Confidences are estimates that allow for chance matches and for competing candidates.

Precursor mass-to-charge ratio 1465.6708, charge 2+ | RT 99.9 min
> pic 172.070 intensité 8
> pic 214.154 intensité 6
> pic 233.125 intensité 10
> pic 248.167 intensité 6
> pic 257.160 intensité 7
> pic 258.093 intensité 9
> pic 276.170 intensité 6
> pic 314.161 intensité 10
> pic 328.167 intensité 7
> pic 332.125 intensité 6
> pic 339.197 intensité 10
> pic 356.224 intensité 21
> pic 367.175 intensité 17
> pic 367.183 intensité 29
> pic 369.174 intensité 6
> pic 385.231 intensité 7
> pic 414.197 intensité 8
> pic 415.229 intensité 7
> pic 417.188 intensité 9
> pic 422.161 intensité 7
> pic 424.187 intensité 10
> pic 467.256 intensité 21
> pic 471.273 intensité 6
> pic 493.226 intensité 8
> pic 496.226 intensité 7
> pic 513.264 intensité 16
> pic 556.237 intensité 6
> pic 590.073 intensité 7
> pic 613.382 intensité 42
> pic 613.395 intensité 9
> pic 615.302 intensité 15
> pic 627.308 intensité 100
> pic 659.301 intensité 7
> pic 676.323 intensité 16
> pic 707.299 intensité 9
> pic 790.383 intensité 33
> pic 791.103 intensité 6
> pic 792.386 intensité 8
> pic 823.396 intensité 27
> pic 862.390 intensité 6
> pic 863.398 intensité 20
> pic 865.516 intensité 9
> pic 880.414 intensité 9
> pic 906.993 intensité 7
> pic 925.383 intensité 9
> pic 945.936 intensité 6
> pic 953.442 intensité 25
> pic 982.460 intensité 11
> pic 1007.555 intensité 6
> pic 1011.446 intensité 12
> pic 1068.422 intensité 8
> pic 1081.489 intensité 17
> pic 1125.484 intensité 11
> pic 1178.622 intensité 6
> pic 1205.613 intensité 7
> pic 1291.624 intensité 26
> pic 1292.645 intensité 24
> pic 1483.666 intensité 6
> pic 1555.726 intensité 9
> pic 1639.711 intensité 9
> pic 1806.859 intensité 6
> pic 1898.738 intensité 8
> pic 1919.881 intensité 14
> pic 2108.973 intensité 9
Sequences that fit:
  VGNIEYFGMGGFYGFPLQYYPYYGK | 0.90
Modifications: none | Precursor mass error: -6.5 ppm | Explained intensity: 42% | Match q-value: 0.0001 | Source protein: Sodium/potassium-transporting ATPase subunit beta-1 (Atp1b1, P07340) | Protein positions: 225-249 | Observed mass: 2929.327 Da
Peak assignments:
ion	m/z
internal-GN	172.070
internal-PLQ	339.197
internal-GNIE	414.197
internal-GFPL	415.229
b5	513.264
y5	627.308
b6-NH3	659.301
b6	676.323
b7	823.396
b8-H2O	862.390
b8-NH3	863.398
b8	880.414
y7	953.442
b9	1011.446
y8	1081.489
b11	1125.484
y10	1291.624
b15	1639.711
y16	1919.881

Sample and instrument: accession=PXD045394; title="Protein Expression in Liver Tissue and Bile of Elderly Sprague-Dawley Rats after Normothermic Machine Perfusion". The sample derives from Rattus norvegicus. Recorded for this sample: strain: Sprague-Dawley; material: liver tissue. The peptides come from proteins digested with trypsin. The experiment used impact II as its mass spectrometer.